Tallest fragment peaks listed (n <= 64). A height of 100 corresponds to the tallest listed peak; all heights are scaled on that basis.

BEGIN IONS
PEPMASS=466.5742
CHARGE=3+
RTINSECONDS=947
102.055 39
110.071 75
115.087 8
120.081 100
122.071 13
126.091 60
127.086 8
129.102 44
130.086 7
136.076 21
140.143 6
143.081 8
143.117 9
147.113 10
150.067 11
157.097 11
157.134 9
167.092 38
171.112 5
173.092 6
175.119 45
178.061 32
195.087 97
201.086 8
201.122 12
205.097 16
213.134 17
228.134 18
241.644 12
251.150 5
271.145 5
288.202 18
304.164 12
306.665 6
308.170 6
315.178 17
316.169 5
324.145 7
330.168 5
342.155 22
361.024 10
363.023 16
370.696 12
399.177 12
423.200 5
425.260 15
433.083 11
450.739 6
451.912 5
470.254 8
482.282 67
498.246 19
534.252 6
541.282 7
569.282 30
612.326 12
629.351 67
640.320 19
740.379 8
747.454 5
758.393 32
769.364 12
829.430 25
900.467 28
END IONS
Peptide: GHFGVAAEFGHIR 99%
Calculated mass: 1396.7000 Da | Precursor error: +0.5 ppm | Bond coverage: 11 of 12 | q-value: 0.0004 | Protein: Glucokinase (glkA, P0A4E1) | Protein positions: 147-159 | Neutral mass: 1396.701 Da | Order taken from the database: G1-H2
Annotation:
175.119	y1
288.202	y2
425.260	y3
213.134	y3 2+
482.282	y4
241.644	y4 2+
629.351	y5
315.178	y5 2+
758.393	y6
829.430	y7
900.467	y8
450.739	y8 2+
195.087	b2
342.155	b3
399.177	b4
498.246	b5
569.282	b6
640.320	b7
769.364	b8
612.326	y5-NH3
306.665	y5-NH3 2+
740.379	y6-H2O
370.696	y6-H2O 2+
324.145	b3-H2O
167.092	a2
470.254	a5
115.087	int AA-CO
129.102	int GV-CO
143.081	int AA
143.117	int VA-CO
157.097	int GV
171.112	int VA
173.092	int AE-CO
201.086	int AE
205.097	int FG
228.134	int GVA
251.150	int HI
304.164	int FGV
308.170	int GHI
102.055	imm(E)
110.071	imm(H)
120.081	imm(F)

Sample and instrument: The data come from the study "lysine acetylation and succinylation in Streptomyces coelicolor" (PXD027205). The sample was obtained from Streptomyces coelicolor. Proteins were cut into peptides with trypsin. Fragmentation: HCD; instrument: Q Exactive HF-X.